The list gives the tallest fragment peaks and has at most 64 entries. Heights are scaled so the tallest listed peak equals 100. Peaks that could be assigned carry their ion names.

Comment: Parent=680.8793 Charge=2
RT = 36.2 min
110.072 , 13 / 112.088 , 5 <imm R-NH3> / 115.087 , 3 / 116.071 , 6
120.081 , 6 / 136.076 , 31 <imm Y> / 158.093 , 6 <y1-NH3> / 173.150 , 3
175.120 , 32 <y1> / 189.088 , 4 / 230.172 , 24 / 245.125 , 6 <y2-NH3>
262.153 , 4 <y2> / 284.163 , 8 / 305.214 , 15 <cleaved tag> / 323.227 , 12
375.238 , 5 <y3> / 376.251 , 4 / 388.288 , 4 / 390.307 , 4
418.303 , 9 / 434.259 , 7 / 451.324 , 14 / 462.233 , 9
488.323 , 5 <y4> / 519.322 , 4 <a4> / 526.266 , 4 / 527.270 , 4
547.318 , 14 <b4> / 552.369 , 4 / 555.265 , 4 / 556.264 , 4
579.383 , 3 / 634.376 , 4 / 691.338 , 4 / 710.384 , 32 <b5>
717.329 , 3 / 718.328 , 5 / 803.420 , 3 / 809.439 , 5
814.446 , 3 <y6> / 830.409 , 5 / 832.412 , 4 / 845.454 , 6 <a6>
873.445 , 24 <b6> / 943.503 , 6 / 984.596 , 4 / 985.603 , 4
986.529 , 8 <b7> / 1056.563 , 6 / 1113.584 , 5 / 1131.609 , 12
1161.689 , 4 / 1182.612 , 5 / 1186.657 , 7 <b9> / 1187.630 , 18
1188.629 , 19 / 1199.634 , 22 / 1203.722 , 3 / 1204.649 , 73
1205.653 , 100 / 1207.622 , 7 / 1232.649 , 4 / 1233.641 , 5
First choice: [TMTpro]-GGGAYYLISR, probability 90%
Elemental formula: C56[13C]7H98N14[15N]2O17
Calculated mass: 1359.7471 Da
Mass error: -2.3 ppm
Cleavages seen: 6 of 9
Observed mass: 1359.744 Da
Order taken from the database: G1-A4

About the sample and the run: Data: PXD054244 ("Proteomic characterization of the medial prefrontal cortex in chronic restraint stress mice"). The specimen is from Mus musculus. Sample conditions: material: medial prefrontal cortex. Digested with trypsin. Run on Orbitrap Fusion Lumos.